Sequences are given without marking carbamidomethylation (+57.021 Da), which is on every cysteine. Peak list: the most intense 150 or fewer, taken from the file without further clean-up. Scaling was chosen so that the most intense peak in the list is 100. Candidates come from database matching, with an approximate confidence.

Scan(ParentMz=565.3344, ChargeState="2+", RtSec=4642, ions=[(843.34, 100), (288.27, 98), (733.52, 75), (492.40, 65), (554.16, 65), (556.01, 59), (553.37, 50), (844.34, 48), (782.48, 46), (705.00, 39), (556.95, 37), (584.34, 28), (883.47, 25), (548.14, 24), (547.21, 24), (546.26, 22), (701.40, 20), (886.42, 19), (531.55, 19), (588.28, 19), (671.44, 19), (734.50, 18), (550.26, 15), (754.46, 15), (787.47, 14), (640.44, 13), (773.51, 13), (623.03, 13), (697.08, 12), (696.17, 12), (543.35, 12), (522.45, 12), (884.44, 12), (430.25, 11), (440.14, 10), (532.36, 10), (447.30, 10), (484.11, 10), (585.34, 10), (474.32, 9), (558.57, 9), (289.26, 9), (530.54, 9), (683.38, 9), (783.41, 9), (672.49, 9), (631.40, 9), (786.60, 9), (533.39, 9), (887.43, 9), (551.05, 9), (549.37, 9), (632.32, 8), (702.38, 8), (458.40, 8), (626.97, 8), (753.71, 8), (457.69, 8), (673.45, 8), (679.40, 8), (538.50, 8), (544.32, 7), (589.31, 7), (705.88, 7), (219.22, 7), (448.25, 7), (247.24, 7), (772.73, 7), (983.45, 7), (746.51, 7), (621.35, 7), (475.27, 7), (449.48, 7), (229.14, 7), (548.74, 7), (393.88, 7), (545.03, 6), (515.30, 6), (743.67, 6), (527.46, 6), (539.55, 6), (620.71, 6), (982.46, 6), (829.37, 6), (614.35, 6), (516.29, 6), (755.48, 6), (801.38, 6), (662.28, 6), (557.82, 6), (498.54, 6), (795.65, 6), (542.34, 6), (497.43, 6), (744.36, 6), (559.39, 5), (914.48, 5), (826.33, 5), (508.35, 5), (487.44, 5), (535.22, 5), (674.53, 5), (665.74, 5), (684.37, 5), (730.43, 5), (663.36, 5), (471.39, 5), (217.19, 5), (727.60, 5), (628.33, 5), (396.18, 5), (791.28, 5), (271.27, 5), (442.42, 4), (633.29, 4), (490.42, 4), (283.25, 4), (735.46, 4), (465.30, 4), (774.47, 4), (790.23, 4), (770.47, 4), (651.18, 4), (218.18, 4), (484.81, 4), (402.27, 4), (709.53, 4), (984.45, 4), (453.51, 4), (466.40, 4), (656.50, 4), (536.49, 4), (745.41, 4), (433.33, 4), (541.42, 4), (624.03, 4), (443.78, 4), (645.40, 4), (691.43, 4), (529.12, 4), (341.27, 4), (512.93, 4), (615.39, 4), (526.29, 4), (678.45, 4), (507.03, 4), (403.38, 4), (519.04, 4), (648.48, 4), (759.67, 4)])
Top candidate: FVEAVPQIVK
Probability: 90%
Chemical formula: C54H88N12O14
Monoisotopic mass: 1128.6543 Da
Error: -0.0 ppm
Share of listed intensity explained: 12%
Measured neutral mass: 1128.654 Da
Residues the ladder does not order: F1-V2, Q7-V9
Assigned peaks: 247.24 b2, 447.30 b4, 487.44 y4, 546.26 b5, 556.01 precursor-H2O++, 584.34 y5, 585.34 y5 13C, 683.38 y6, 684.37 y6 13C, 754.46 y7, 755.48 y7 13C, 883.47 y8, 983.45 b9, 984.45 b9 13C

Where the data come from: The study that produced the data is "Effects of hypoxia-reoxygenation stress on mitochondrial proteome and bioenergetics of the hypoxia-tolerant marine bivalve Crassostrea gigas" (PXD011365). Sample origin: Magallana gigas. Conditions of this sample: material: gill mitochondria; extract: phosphoprotein-enriched mitochondrial proteins. Digestion was done with trypsin. Fragmentation type: CID. Fragments were measured at unit resolution, so match them within 0.5 m/z.